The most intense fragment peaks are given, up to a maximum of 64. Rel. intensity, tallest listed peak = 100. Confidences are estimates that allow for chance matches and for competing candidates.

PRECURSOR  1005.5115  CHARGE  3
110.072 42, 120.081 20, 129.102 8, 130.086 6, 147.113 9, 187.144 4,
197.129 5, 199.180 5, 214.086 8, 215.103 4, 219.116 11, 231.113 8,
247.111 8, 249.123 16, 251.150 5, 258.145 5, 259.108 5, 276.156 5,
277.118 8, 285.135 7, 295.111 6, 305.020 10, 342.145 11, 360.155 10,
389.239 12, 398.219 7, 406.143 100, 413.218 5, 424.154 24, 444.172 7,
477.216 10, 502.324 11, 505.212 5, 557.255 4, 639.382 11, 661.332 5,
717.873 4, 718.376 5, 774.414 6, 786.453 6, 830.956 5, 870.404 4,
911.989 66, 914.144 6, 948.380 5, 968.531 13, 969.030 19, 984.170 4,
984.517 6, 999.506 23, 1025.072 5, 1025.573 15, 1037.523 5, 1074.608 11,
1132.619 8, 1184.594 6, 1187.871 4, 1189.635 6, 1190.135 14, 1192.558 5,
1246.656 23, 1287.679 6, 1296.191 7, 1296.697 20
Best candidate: EFM[+15.9949]VNDDVLIPRPETEEVVFHLLEK
Confidence in the match: 99%
PTMs: oxidation on M3
Elemental formula: C136H212N32O43S
Precursor error: +0.7 ppm
Intensity explained: 79%
Cleavages seen: 14 of 24
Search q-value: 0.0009
Neutral mass: 3013.513 Da
Order not fixed by the main ion series: E1-F2, P11-V19
Explained peaks: 147.113 -> y1, 276.156 -> y2, 389.239 -> y3, 502.324 -> y4, 639.382 -> y5, 786.453 -> y6, 911.989 -> y15++, 968.531 -> y16++, 1025.072 -> y17++, 1074.608 -> y18++, 1189.635 -> y20++, 1246.656 -> y21++, 1296.191 -> y22++, 277.118 -> b2, 424.154 -> b3, 1192.558 -> b10, 129.102 -> y1-H2O, 130.086 -> y1-NH3, 258.145 -> y2-H2O, 1287.679 -> y22-NH3++, 259.108 -> b2-H2O, 360.155 -> b3-CH4SO, 406.143 -> b3-H2O, 505.212 -> b4-H2O, 948.380 -> b8-H2O, 249.123 -> a2, 999.506 -> prec-H2O+++, 215.103 -> int. DV, 219.116 -> int. M[+15.9949]V-CO, 247.111 -> int. M[+15.9949]V, 251.150 -> int. HL, 285.135 -> int. FH, 295.111 -> int. FM[+15.9949], 398.219 -> int. FHL, 444.172 -> int. VNDD, 110.072 -> immonium H, 120.081 -> immonium F, 969.030 -> y16++ 13C, 1190.135 -> y20++ 13C, 1296.697 -> y22++ 13C

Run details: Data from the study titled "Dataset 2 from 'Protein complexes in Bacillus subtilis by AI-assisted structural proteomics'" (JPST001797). Sampled organism(s): Bacillus subtilis subsp. subtilis str. 168. Recorded for this sample: strain: 168; material: cell debris (insoluble fraction); treatment: in-cell crosslinking with DSSO; fraction: SCX 7, SEC 7. Cleaved with trypsin. Instrument used: Q Exactive HF.